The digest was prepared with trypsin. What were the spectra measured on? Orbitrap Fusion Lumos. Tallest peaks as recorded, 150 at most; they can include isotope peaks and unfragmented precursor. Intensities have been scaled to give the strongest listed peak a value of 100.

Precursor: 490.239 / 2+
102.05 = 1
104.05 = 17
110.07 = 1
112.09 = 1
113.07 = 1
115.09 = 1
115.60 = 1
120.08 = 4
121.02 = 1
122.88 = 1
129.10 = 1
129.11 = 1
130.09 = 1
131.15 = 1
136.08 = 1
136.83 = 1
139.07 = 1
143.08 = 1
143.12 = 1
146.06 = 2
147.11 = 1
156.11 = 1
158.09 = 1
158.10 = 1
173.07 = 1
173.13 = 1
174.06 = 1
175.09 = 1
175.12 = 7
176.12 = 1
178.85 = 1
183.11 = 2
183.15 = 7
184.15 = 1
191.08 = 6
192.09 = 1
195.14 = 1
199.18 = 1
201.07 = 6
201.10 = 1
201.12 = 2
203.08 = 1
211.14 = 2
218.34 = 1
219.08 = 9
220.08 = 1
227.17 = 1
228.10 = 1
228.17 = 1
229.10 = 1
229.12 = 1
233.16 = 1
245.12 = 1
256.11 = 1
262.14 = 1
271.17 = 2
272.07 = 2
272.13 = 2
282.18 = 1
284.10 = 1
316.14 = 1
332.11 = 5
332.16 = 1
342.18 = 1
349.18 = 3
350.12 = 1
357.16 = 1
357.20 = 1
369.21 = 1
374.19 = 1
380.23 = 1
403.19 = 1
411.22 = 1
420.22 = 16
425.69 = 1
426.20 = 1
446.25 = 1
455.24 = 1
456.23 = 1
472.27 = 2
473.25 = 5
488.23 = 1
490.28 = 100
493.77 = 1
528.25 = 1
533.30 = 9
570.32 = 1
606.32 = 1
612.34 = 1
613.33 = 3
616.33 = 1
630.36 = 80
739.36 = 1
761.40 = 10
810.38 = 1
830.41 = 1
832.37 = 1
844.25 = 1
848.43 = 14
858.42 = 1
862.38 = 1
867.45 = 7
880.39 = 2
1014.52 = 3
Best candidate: MSMPIASSR
How sure: 0.99
Mods: none
Elemental formula: C39H70N12O13S2
Calculated monoisotopic mass: 978.4627 Da
Matched intensity: 56%
Bonds covered: 7 of 8
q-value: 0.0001
Measured neutral mass: 978.463 Da
Order not fixed by the main ion series: none
Annotated peaks: 104.05 is immonium M | 112.09 is immonium R-NH3 | 158.09 is y(1)-NH3 | 175.12 is y(1) | 176.12 is y(1) isotope | 183.15 is internal PI-CO | 184.15 is internal PI-CO isotope | 191.08 is a(2) | 192.09 is a(2) isotope | 201.07 is b(2)-H2O | 201.10 is internal MP-CO | 211.14 is internal PI | 219.08 is b(2) | 220.08 is b(2) isotope | 229.10 is internal MP | 245.12 is y(2)-NH3 | 282.18 is internal PIA | 332.11 is b(3)-H2O | 332.16 is y(3)-NH3 | 349.18 is y(3) | 350.12 is b(3) | 369.21 is internal PIAS | 403.19 is y(4)-NH3 | 420.22 is y(4) | 533.30 is y(5) | 612.34 is y(6)-H2O | 613.33 is y(6)-NH3 | 630.36 is y(6) | 761.40 is y(7) | 830.41 is y(8)-H2O | 848.43 is y(8)